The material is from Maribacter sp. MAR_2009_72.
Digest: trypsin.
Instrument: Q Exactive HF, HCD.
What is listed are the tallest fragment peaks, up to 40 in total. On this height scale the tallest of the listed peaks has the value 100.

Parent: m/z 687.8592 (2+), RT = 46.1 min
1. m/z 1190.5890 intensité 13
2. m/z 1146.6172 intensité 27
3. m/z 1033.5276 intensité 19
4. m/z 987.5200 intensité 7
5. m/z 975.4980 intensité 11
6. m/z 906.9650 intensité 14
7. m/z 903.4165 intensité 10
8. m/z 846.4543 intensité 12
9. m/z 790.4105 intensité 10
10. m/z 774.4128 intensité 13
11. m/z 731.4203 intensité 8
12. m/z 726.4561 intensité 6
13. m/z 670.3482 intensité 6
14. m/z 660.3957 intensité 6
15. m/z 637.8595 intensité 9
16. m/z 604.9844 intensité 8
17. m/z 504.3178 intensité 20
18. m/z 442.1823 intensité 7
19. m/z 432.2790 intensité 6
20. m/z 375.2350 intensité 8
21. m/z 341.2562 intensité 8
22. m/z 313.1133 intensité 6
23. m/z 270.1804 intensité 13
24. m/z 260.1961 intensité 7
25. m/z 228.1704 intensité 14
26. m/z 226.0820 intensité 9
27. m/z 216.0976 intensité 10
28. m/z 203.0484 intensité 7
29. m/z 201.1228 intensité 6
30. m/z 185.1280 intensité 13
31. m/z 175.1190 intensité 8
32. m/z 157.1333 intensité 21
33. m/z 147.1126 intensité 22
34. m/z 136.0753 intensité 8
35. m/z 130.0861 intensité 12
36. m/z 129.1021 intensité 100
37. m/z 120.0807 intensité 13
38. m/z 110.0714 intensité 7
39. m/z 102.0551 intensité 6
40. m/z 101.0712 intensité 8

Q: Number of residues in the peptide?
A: 14 residues.

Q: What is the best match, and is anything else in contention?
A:
1. LAGGTEDALDTIAK, probability 99%

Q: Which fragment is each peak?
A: 102.0551 imm E | 129.1021 y1-18 | 130.0861 y1-17 | 147.1126 y1 | 157.1333 a2 | 185.1280 b2 | 201.1228 y2-17 | 216.0976 int(GGT) | 432.2790 y4 | 660.3957 y6 | 846.4543 y8 | 975.4980 y9 | 1190.5890 y12

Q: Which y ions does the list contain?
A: y1, y4, y6, y8, y9 and y12.